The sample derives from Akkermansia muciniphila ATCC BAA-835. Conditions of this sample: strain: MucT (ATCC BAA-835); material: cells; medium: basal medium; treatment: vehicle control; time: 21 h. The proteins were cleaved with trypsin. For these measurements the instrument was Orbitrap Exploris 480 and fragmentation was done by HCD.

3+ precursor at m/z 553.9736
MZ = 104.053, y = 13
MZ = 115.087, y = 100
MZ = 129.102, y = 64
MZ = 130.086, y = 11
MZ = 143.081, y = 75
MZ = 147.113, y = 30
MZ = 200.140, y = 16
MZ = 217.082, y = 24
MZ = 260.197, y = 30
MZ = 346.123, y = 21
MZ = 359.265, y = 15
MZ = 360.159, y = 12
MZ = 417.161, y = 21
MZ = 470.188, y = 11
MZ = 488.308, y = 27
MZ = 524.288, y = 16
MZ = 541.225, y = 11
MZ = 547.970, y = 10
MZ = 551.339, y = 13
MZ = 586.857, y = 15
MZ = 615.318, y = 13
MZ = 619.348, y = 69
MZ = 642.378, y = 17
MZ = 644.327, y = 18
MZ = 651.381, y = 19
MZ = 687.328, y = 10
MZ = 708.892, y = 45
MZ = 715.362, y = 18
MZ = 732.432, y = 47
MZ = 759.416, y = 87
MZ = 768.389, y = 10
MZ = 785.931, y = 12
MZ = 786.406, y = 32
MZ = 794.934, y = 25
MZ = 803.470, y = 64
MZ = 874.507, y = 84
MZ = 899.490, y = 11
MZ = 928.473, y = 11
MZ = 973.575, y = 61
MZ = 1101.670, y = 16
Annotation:
- y_1 +K, 147.113
- y_2 +L, 260.197
- y_3 +V, 359.265
- y_4 +E, 488.308
- y_5 +M, 619.348
- y_6 +L, 732.432
- y_7 +A, 803.470
- y_8 +A, 874.507
- y_9 +V, 973.575
- y_10 +K, 1101.670
- y_10++, 551.339
- y_11++ +A, 586.857
- y_12++ +E, 651.381
- y_13++ +D, 708.892
- y_14++ +T, 759.416
- y_15++ +A, 794.934
- b_2 +AA, 143.081
- b_7, 687.328
- b_8 +V, 786.406
- b_10 +AA, 928.473
- y_1-H2O, 129.102
- y_1-NH3, 130.086
- y_12-H2O++, 642.378
- y_15-H2O++, 785.931
- b_5-H2O, 470.188
- b_6-H2O, 541.225
- b_8-H2O, 768.389
- a_2, 115.087
- precursor-H2O+++, 547.970
- internal AK, 200.140
- internal TD, 217.082
- internal TDE, 346.123
- internal MEV, 360.159
- internal ATDE, 417.161
- immonium M, 104.053
Peptide: AATDEAKVAALMEVLK (prob. 99%)
Modified residues: none
Mass error: +4.6 ppm
Share of listed intensity explained: 94%
Protein match: Thioredoxin domain (Amuc_0147, B2ULU7)
Organism: Akkermansia muciniphila
Order not shown by the fragments: none